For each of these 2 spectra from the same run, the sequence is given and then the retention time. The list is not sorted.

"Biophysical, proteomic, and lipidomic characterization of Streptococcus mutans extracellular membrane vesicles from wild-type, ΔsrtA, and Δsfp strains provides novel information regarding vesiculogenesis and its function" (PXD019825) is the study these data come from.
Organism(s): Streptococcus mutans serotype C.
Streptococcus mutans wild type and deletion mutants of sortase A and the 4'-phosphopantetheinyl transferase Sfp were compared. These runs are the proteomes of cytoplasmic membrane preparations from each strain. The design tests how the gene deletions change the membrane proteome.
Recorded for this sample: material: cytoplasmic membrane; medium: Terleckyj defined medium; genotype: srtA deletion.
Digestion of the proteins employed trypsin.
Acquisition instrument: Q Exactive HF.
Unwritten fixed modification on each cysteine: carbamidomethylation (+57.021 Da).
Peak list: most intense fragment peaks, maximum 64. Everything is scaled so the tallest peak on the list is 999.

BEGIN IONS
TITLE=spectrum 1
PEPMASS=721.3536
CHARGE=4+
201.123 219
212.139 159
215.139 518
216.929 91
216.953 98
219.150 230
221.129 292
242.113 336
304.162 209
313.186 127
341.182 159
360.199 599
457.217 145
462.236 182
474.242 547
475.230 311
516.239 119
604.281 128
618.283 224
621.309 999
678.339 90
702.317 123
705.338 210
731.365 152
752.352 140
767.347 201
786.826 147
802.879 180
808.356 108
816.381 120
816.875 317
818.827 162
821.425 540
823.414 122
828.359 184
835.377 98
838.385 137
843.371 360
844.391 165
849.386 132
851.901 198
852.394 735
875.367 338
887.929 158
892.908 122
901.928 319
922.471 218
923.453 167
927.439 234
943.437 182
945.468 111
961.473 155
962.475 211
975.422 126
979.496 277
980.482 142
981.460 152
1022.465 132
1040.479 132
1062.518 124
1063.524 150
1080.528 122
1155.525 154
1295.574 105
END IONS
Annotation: int. VT = 201.123, y3 = 360.199, y4-NH3 = 457.217, int. VTFN = 462.236, y4 = 474.242, b5 = 516.239, y5-NH3 = 604.281, y5 = 621.309, b6 = 702.317, y6-NH3 = 705.338, b13^2 = 767.347, b14-NH3^2 = 808.356, b14^2 = 816.875, y7 = 821.425, b7 = 849.386, b15^2 = 852.394, b16^2 = 901.928, y8 = 922.471, y25^3 = 923.453, b17-H2O^2 = 943.437, y9-H2O = 961.473, b8 = 962.475, y9 = 979.496, y10-NH3 = 1063.524
Candidate peptides: {"NSKGEWFLFDHN(deam)GVAVTGTVTFNGQR": "90%"}
Eluted at 92.9 min

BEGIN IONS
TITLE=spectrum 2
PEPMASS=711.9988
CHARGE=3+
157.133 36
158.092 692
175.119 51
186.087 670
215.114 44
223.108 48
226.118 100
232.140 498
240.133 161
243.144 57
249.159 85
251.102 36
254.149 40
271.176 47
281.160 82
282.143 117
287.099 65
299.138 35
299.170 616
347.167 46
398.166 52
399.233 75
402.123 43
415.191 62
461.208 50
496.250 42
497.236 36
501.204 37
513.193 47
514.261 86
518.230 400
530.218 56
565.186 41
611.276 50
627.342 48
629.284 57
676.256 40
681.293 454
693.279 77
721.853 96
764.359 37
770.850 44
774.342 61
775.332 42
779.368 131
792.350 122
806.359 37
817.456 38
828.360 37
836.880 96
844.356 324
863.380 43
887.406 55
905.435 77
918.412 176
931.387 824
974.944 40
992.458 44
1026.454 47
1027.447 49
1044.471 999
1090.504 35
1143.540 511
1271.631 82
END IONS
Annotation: a2 = 158.092, y1 = 175.119, b2 = 186.087, y2-NH3 = 215.114, int. SY-CO = 223.108, y2 = 232.140, int. NK = 243.144, int. SY = 251.102, a3 = 271.176, b3-H2O = 281.160, b3-NH3 = 282.143, int. N(deam)GN = 287.099, b3 = 299.170, y3 = 347.167, int. GNKV = 399.233, int. DN(deam)GN = 402.123, int. N(deam)GNK = 415.191, y4 = 461.208, y5-NH3 = 501.204, y5 = 518.230, y6 = 681.293, y13^2 = 721.853, y14-NH3^2 = 770.850, y14^2 = 779.368, y15-NH3^2 = 828.360, y15^2 = 836.880, y7 = 844.356, y16^2 = 918.412, y8 = 931.387, y17^2 = 974.944, y9-H2O = 1026.454, y9-NH3 = 1027.447, y9 = 1044.471, b10 = 1090.504, y10 = 1143.540, y11 = 1271.631
Candidate peptides: {"NAIYDN(deam)GNKVLSYYGNDGR": "98%"}
Eluted at 72.8 min